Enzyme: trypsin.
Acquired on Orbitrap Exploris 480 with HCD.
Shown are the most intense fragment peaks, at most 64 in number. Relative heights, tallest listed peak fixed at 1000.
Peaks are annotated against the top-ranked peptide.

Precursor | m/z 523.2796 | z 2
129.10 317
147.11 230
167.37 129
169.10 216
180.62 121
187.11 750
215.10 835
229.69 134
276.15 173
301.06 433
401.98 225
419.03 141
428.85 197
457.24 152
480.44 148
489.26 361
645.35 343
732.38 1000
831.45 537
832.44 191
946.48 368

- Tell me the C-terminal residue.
  Lysine (K).

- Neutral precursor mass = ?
  1044.545 Da; that is (m/z − 1.00728) times 2.

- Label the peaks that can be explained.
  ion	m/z
y1-H2O	129.10
y1	147.11
a2	187.11
b2	215.10
y2	276.15
y4	489.26
y6	645.35
y7	732.38
y8	831.45
y9	946.48

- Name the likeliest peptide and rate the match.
  VDVSGVNVEK
Match probability: 99%